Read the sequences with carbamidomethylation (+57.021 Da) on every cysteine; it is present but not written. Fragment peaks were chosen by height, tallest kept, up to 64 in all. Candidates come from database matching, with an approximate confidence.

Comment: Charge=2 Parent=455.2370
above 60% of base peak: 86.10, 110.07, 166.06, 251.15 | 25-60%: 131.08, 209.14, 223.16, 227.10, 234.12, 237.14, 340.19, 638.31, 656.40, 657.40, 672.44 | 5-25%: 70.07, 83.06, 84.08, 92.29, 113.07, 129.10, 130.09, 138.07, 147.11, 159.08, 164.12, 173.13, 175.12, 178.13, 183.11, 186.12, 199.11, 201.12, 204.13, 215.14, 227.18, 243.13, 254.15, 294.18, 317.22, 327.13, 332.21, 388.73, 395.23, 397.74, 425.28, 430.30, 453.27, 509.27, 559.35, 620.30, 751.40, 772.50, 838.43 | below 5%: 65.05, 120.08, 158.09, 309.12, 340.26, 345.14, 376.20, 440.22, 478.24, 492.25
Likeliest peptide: ASLENTFK (0.99)
Mods: none
Chemical formula: C40H64N10O14
Error: -1.0 ppm
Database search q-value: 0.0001
Source protein: Translocation protein SEC62 (FUG_LOCUS356155, A0A4U9FCM9)
Order not fixed by the main ion series: none
Peaks accounted for:
  84.08 K-NH3 immonium
  86.10 L/I immonium
  120.08 F immonium
  129.10 y1-H2O
  130.09 y1-NH3
  131.08 a2
  147.11 y1
  159.08 b2
  254.15 b3-H2O
  294.18 y2
  327.13 ENT-H2O internal
  345.14 ENT internal
  376.20 y6++
  395.23 y3
  492.25 y4-NH3
  509.27 y4
  620.30 y5-H2O
  638.31 y5
  751.40 y6
  838.43 y7

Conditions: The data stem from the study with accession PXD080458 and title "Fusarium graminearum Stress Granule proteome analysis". Sample species: Fusarium graminearum. Conditions of this sample: extract: stress granule-enriched fraction. The proteins underwent trypsin digestion. For these measurements the instrument was Q Exactive.